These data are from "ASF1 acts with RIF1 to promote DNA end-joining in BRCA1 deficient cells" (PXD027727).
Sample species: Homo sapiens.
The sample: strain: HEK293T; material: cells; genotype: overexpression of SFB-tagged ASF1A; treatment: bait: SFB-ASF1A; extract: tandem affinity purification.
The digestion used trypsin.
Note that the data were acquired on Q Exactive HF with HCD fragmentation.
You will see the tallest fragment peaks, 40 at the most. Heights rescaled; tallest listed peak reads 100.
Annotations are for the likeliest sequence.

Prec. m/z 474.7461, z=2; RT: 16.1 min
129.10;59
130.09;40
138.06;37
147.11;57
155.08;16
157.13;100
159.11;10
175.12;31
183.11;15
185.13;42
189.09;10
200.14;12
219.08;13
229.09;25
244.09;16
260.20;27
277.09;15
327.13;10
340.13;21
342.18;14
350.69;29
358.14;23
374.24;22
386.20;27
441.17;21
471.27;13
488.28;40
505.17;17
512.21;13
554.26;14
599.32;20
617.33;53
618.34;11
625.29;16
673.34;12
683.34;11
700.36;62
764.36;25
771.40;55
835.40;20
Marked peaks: y1-H2O = 129.10 | y1-NH3 = 130.09 | y1 = 147.11 | a2 = 157.13 | b2 = 185.13 | internal AM[Oxidation] = 219.08 | internal NN = 229.09 | internal EN = 244.09 | y2 = 260.20 | internal M[Oxidation]E = 277.09 | internal ENN-H2O = 340.13 | internal NNI = 342.18 | internal ENN = 358.14 | y3 = 374.24 | y4 = 488.28 | internal M[Oxidation]ENN = 505.17 | y5-H2O = 599.32 | y5 = 617.33 | b6-CH4SO = 625.29 | y6-CH4SO = 700.36 | y6 = 764.36 | y7-CH4SO = 771.40 | y7 = 835.40
Proposed peptides:
1) LAM[Oxidation]ENNIK: confident
Mods: oxidation on M3
Formula: C39H69N11O14S
Matched intensity: 73%
Backbone bonds with an ion: 7 of 7
Protein's organism: Homo sapiens
Measured neutral mass: 947.478 Da
Residues whose order the peaks leave open: none